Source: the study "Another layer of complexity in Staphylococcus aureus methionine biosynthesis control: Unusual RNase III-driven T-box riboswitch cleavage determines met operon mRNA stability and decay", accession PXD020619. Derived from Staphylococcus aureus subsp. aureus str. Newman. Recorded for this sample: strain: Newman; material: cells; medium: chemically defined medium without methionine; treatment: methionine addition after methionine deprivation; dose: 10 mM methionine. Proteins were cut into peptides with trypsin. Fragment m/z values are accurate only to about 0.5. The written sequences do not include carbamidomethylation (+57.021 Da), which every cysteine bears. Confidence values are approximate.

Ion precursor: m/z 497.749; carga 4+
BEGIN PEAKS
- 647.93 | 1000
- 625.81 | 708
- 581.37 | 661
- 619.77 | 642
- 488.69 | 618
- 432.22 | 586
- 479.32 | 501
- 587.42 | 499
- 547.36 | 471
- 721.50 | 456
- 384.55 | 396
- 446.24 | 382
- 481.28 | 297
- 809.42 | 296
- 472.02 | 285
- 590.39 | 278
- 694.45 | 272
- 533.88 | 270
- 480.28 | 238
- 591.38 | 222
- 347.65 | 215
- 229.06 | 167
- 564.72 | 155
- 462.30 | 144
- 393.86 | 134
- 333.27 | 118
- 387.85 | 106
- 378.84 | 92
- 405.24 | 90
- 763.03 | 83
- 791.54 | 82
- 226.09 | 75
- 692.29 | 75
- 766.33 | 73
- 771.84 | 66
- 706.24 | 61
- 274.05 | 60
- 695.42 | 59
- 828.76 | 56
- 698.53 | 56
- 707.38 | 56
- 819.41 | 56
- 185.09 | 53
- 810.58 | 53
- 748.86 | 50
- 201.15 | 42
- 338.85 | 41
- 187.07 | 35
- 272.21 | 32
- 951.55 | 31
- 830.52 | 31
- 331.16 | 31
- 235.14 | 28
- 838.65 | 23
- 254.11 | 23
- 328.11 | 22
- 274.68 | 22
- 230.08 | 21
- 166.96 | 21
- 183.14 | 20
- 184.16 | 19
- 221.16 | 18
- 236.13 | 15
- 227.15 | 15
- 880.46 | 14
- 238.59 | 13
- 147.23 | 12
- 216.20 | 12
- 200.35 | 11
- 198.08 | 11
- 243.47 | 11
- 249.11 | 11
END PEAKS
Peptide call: IDAGEHKEDALDFTLWK
Certainty: near certain
Elemental formula: C90H134N22O29
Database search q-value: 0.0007
Source protein: Cysteine--tRNA ligase (cysS, A6QEI2)
Taxon: Staphylococcus aureus
Residues whose order the peaks leave open: A3-K7, D9-A10, W16-K17
Ion assignments: 333.27: y2, 446.24: y3, 547.36: y4, 694.45: y5, 347.65: y5^2, 809.42: y6, 405.24: y6^2, 619.77: y10^2, 587.42: y15^3, 625.81: y16^3, 229.06: b2, 880.46: b8, 533.88: b10^2, 590.39: b11^2, 393.86: b11^3, 647.93: b12^2, 721.50: b13^2, 481.28: b13^3, 771.84: b14^2, 763.03: b14-18^2, 819.41: b15-18^2, 201.15: a2, 272.21: a3, 581.37: b11-18^2 or y15-18^3, 695.42: y5 isotope, 810.58: y6 isotope